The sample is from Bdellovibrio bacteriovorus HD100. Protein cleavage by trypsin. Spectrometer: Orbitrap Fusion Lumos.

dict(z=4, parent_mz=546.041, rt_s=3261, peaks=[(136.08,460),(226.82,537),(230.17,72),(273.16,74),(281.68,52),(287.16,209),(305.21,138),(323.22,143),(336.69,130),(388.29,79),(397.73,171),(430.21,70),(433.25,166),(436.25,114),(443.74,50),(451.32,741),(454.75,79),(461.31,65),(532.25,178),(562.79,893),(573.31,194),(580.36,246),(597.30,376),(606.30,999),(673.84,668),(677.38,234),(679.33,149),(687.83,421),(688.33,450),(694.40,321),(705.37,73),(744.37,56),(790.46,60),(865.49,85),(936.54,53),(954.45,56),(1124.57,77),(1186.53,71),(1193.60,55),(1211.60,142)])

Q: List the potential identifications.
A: (+304.21)-FRADNTDSYINEK(+304.21), probability 0.99

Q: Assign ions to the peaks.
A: 136.08 = Imm-Y; 281.68 = y2-H2O(2+); 305.21 = tag ion; 397.73 = b4(2+); 451.32 = y1; 454.75 = b5(2+); 562.79 = b7(2+); 580.36 = y2; 597.30 = b8-H2O(2+); 606.30 = b8(2+); 677.38 = y3-NH3; 679.33 = b9-NH3(2+); 687.83 = b9(2+); 688.33 = b9(2+) isotope; 694.40 = y3; 744.37 = b10(2+); 790.46 = y4-NH3; 1124.57 = b7; 1193.60 = b8-H2O; 1211.60 = b8